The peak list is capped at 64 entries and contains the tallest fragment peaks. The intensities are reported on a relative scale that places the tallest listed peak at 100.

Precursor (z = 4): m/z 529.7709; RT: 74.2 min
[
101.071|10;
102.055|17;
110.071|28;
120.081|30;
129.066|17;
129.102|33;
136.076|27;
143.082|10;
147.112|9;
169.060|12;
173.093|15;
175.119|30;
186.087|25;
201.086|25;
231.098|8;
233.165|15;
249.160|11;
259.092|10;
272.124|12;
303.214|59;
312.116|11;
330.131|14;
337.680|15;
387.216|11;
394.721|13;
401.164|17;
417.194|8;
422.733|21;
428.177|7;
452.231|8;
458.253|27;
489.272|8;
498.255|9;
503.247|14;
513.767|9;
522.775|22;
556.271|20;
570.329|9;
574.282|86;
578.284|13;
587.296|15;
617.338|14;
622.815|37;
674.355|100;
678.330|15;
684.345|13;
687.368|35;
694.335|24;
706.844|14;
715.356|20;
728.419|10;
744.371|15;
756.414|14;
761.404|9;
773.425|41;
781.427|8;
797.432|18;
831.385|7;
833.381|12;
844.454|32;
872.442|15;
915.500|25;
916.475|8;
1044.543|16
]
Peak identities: y1 175.119, y2 303.214, y4 489.272, y5 617.338, y6 674.355, y6(2+) 337.680, y7 773.425, y7(2+) 387.216, y8 844.454, y8(2+) 422.733, y9 915.500, y9(2+) 458.253, y10 1044.543, y10(2+) 522.775, y11(2+) 587.296, y12(2+) 622.815, y14(2+) 715.356, b5 503.247, b6 574.282, b7 687.368, b9 872.442, y10-H2O(2+) 513.767, y11-H2O(2+) 578.284, y13-NH3(2+) 678.330, y14-NH3(2+) 706.844, b6-H2O 556.271, int. AA 143.082, int. TA 173.093, int. GQ 186.087, int. AE 201.086, int. ET 231.098, int. EE 259.092, int. EAA 272.124, int. AEE-H2O 312.116, int. AEE 330.131, int. AEEA 401.164, imm Q 101.071, imm E 102.055
Peptide matches: {"KSGETALGQAEEAAVGQADKR": "99%"}
Modifications: none | Mass error: -0.5 ppm | Intensity explained: 70% | Cleavages seen: 14 of 20 | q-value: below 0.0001 | Protein: A-kinase anchor protein 5 (Akap5, D3YVF0) | Location: 298-318 | Organism: Mus musculus | Observed mass: 2115.054 Da | Stretches of unproven order: K1-T5, G8-Q9, A18-D19

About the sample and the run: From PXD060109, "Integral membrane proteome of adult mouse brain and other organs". Taxon: Mus musculus. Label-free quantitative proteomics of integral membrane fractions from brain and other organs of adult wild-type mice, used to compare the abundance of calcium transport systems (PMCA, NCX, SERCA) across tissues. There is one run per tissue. The sample: genotype: wild type; material: forebrain; extract: integral membrane fraction (carbonate-extracted); time: adult. Proteolysis: trypsin.